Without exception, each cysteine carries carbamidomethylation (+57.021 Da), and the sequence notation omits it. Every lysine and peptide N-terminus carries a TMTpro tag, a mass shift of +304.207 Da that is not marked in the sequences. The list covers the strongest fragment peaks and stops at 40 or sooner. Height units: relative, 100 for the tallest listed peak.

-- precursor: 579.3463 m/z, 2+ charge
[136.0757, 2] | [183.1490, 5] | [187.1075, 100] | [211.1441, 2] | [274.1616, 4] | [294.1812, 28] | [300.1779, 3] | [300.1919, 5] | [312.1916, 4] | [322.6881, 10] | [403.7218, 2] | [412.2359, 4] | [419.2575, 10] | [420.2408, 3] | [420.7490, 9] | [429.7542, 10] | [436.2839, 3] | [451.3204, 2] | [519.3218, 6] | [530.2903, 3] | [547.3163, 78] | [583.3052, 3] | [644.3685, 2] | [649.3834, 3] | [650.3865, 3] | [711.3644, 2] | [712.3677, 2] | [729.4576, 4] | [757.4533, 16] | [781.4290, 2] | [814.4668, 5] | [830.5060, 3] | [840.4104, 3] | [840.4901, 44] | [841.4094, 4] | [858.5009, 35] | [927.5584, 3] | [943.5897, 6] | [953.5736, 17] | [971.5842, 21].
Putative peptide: NQPLTLPA (very strong)
Elemental formula: C46[13C]7H89N11[15N]2O15 | Theoretical neutral mass: 1156.6777 Da | Bonds covered: 6 of 7 | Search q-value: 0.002 | Measured neutral mass: 1156.678 Da | Specificity: one end was not made by the enzyme
Peak assignments:
183.1490: int(PL-CO)
187.1075: y2
211.1441: int(PL)
294.1812: int(PLT-H2O)
300.1919: y3
312.1916: int(PLT)
419.2575: b1
519.3218: a2
530.2903: b2-NH3
547.3163: b2
644.3685: b3
729.4576: a4
757.4533: b4
830.5060: a5
840.4901: b5-H2O
858.5009: b5
943.5897: a6
953.5736: b6-H2O
971.5842: b6

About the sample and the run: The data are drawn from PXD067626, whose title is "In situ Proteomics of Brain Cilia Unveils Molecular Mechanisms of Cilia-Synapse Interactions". Source species: Mus musculus. Recorded for this sample: extract: streptavidin-enriched biotinylated proteins; fraction: fraction 5. Digestion enzyme: trypsin. MS/MS fragmentation: HCD.